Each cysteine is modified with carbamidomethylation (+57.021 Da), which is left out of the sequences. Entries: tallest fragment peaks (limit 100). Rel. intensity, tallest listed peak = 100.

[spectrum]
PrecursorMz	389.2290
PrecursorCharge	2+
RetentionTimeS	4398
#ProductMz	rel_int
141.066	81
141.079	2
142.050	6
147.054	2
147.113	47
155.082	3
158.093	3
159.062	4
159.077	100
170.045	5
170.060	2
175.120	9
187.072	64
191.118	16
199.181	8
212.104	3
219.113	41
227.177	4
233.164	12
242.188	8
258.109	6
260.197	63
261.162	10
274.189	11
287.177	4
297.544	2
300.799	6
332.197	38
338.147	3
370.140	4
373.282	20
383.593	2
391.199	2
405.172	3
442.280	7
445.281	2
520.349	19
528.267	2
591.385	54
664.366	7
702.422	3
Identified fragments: 147.11 y1; 260.20 y2; 373.28 y3; 520.35 y4; 591.39 y5; 187.07 b2; 258.11 b3; 242.19 y2-18; 702.42 y6-18; 159.08 a2; 191.12 int. AF-28; 199.18 int. IL-28; 219.11 int. AF; 227.18 int. IL; 233.16 int. FI-28; 261.16 int. FI; 332.20 int. AFI; 445.28 int. AFIL
Suggested sequence: GEAFILK
ID confidence: 98%
Calculated monoisotopic mass: 776.4432 Da | Error: +0.3 ppm | Explained intensity: 75% | Neutral mass: 776.443 Da | Order not shown by the fragments: G1-E2

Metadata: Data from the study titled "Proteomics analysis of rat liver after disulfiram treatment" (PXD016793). Source species: Rattus norvegicus. Conditions of this sample: strain: Sprague-Dawley; material: liver; treatment: none (standard diet alone); dose: 0 mg/kg body weight; medium: standard diet; time: 12 weeks. The protease used was trypsin. Fragmentation: HCD; instrument: Q Exactive.